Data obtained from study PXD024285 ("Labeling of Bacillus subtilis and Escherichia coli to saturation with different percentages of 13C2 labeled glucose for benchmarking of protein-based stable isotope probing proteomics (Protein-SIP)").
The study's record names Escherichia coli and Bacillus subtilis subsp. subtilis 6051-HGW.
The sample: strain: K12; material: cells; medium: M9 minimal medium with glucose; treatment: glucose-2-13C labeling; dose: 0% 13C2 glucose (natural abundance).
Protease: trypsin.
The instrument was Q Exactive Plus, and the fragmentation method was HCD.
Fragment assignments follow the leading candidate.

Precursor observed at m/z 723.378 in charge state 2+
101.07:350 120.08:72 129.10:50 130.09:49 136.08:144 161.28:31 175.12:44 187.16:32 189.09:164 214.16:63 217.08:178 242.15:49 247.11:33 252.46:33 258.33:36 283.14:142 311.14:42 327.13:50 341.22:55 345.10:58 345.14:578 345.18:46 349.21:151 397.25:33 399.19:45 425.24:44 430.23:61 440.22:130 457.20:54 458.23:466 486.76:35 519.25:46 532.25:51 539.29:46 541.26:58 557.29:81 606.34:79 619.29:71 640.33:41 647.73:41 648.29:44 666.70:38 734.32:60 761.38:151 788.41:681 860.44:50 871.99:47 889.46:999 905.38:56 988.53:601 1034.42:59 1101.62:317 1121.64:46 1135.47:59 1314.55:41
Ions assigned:
Q immonium: 101.07
y1-H2O: 129.10
y1-NH3: 130.09
a2: 189.09
QL-CO internal: 214.16
b2: 217.08
QL internal: 242.15
b3-H2O: 327.13
QLV internal: 341.22
b3: 345.14
y3: 349.21
a4: 430.23
b4-H2O: 440.22
b4: 458.23
b5-H2O: 539.29
PENVT internal: 541.26
b5: 557.29
y11-H2O(2+): 606.34
b6-H2O: 640.33
y7: 788.41
y8: 889.46
y9: 988.53
y10: 1101.62
Top hit: SEQLVTPENVTTK
Confidence: 99%
Matched intensity: 75%
Bonds covered: 6 of 12
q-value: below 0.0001
Taxon: Escherichia coli
Order taken from the database: S1-E2, P7-V10, T11-K13
Probably mixed in: YFTENGDSPMER, 2+, precursor 723.30. Ions: y1 175.12, b2 311.14, y5 619.29, y8 905.38, y9 1034.42, y10 1135.47